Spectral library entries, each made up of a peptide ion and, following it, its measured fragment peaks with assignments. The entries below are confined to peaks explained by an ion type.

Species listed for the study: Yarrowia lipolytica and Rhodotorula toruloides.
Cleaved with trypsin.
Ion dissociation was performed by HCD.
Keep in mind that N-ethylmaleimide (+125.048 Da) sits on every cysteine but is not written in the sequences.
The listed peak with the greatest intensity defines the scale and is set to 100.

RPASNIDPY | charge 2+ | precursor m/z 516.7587
- m_z 136.075 RelativeIntensity 6 ion immonium Y
- m_z 182.081 RelativeIntensity 2 ion y1
- m_z 185.092 RelativeIntensity 4 ion int(DP-CO)
- m_z 213.086 RelativeIntensity 2 ion int(DP)
- m_z 279.134 RelativeIntensity 74 ion y2
- m_z 377.697 RelativeIntensity 4 ion b7 2+
- m_z 394.160 RelativeIntensity 5 ion y3
- m_z 526.273 RelativeIntensity 12 ion b5
- m_z 611.362 RelativeIntensity 11 ion a6
- m_z 639.359 RelativeIntensity 9 ion b6
- m_z 736.371 RelativeIntensity 4 ion b7-H2O
- m_z 737.359 RelativeIntensity 7 ion b7-NH3
- m_z 754.384 RelativeIntensity 100 ion b7
Match probability: 98%

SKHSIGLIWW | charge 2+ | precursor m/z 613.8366
- m_z 159.091 RelativeIntensity 61 ion immonium W
- m_z 187.086 RelativeIntensity 4 ion y1-H2O
- m_z 205.096 RelativeIntensity 35 ion y1
- m_z 216.133 RelativeIntensity 6 ion b2
- m_z 300.169 RelativeIntensity 11 ion int(IW)
- m_z 391.176 RelativeIntensity 63 ion y2
- m_z 418.751 RelativeIntensity 15 ion b8 2+
- m_z 440.223 RelativeIntensity 4 ion b4
- m_z 511.792 RelativeIntensity 44 ion b9 2+
- m_z 535.297 RelativeIntensity 6 ion b5-H2O
- m_z 553.309 RelativeIntensity 10 ion b5
- m_z 604.831 RelativeIntensity 5 ion prec-H2O 2+
- m_z 610.331 RelativeIntensity 4 ion b6
- m_z 695.418 RelativeIntensity 4 ion a7
- m_z 705.403 RelativeIntensity 7 ion b7-H2O
- m_z 723.414 RelativeIntensity 37 ion b7
- m_z 808.503 RelativeIntensity 12 ion a8
- m_z 818.486 RelativeIntensity 23 ion b8-H2O
- m_z 836.497 RelativeIntensity 100 ion b8
- m_z 994.584 RelativeIntensity 7 ion a9
- m_z 1004.567 RelativeIntensity 10 ion b9-H2O
- m_z 1011.541 RelativeIntensity 5 ion y8
- m_z 1022.575 RelativeIntensity 49 ion b9
Match probability: 99%